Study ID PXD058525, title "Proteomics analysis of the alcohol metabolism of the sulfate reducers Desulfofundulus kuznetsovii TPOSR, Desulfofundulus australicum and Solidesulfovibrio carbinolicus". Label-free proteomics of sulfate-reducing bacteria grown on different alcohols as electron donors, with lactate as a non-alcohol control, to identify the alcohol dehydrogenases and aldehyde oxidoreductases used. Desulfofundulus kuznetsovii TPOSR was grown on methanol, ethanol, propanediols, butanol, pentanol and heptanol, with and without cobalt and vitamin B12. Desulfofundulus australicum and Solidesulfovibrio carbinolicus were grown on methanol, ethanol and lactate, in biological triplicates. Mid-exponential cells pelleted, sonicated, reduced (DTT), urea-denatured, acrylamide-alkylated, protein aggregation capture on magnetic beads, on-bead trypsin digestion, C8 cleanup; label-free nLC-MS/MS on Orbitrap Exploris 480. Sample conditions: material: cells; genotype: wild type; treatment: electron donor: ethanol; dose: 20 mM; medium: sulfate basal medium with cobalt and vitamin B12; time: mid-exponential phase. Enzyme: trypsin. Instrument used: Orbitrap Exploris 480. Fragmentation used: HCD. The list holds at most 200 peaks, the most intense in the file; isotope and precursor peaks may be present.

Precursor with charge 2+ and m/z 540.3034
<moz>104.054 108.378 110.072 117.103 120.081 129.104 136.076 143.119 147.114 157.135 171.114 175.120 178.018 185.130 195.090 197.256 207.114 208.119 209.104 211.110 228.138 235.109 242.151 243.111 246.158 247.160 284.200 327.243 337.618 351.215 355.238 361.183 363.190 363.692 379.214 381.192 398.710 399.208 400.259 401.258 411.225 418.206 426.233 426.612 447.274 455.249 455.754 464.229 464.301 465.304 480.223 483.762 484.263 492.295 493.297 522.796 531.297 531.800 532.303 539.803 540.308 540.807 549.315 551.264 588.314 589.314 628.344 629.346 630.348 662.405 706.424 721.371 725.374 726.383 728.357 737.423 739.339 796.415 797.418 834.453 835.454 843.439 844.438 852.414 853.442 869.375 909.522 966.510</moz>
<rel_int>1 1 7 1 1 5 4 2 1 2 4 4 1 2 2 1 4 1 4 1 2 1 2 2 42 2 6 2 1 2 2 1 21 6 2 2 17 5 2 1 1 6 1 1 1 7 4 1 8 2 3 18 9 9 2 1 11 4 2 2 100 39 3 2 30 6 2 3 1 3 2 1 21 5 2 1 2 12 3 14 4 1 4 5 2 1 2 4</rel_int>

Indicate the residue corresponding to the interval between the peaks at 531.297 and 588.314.
Observed difference: 57.017. Matching residue: glycine (G). Residue mass: 57.021.

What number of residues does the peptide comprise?
11 residues long.

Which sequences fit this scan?
- IGIAHGLGN[Deamidated]AR 99%

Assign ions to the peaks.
{"110.07": "imm H", "143.12": "a2", "157.14": "internal IA-CO", "171.11": "b2", "175.12": "y1", "185.13": "internal IA", "195.09": "internal HG", "209.10": "internal AH", "228.14": "internal GLG", "242.15": "internal GIA", "246.16": "y2", "247.16": "y2 M+1", "284.20": "b3", "327.24": "a4", "351.22": "b8-H2O²⁺", "355.24": "b4", "361.18": "y3", "363.19": "y7²⁺", "363.69": "y7²⁺ M+1", "379.21": "internal GIAH", "398.71": "y8²⁺", "399.21": "y8²⁺ M+1", "418.21": "y4", "455.25": "y9²⁺", "455.75": "y9²⁺ M+1", "464.30": "a5", "465.30": "a5 M+1", "483.76": "y10²⁺", "484.26": "y10²⁺ M+1", "492.30": "b5", "493.30": "b5 M+1", "531.30": "y5", "532.30": "y5 M+1", "540.31": "precursor²⁺", "540.81": "precursor²⁺ M+1", "549.32": "b6", "588.31": "y6", "589.31": "y6 M+1", "662.41": "b7", "725.37": "y7", "726.38": "y7 M+1", "796.42": "y8", "797.42": "y8 M+1", "834.45": "b9", "835.45": "b9 M+1", "966.51": "y10"}

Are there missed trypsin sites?
None present.